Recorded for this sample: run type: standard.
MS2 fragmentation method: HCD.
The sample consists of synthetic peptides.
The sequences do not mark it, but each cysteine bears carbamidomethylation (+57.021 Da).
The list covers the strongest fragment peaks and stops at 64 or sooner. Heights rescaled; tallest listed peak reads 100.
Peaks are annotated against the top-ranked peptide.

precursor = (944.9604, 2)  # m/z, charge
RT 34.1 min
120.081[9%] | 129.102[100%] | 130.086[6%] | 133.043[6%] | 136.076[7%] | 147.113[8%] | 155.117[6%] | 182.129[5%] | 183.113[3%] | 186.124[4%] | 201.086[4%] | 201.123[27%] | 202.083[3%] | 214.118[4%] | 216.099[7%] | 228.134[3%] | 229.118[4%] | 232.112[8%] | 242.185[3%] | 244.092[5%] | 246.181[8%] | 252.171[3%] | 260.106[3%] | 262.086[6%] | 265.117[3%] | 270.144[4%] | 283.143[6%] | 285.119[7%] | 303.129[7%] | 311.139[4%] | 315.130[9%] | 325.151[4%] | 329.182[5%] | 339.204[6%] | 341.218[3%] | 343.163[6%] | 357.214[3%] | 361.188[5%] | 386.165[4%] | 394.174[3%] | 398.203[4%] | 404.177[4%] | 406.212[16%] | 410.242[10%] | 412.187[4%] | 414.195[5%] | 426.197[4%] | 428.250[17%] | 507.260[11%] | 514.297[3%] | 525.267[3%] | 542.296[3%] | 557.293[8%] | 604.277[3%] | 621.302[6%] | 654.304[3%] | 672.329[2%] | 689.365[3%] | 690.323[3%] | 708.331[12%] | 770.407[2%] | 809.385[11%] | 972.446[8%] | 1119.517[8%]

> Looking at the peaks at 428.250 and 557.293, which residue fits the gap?
Difference 129.043, in line with glutamate (E) (residue mass 129.043).

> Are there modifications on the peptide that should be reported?
No, there is none to report.

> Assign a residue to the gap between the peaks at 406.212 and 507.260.
The residue mass of threonine (T) is 101.048, which matches the gap of 101.048.

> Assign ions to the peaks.
y1 +K	147.11
y2 +V	246.18
y3 +C	406.21
y4 +T	507.26
y5 +N	621.30
y6 +S	708.33
y7 +T	809.39
y8 +Y	972.45
y9 +F	1119.52
b2 +DL	229.12
b3 +K	357.21
b4 +A	428.25
b5 +E	557.29
b7 +NV	770.41
y1-H2O	129.10
y1-NH3	130.09
y5-NH3	604.28
y6-H2O	690.32
b3-H2O	339.20
b4-H2O	410.24
b6-NH3	654.30
a2	201.12
int. NV-CO	186.12
int. AE	201.09
int. SN	202.08
int. NV	214.12
int. NT	216.10
int. CV-CO	232.11
int. LK	242.19
int. EN	244.09
int. CV	260.11
int. TC	262.09
int. YT	265.12
int. FY-CO	283.14
int. TSN-H2O	285.12
int. TSN	303.13
int. FY	311.14
int. AEN	315.13
int. ENV-H2O	325.15
int. KAE	329.18
int. ENV	343.16
int. NVF	361.19
int. FYT-H2O	394.17
int. TSNT	404.18
int. FYT	412.19
int. AENV	414.20
Imm-F	120.08
Imm-C(cam)	133.04
Imm-Y	136.08

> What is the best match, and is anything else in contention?
DLKAENVFYTSNTCVK (confidence 0.99)

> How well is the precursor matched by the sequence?
That is an error of +1.4 ppm, since the calculated m/z is 944.9591.

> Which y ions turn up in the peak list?
y1, y2, y3, y4, y5, y6, y7, y8 and y9.

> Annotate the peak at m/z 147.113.
The peak at m/z 147.113 is y1: the last residue (K), charge 1+.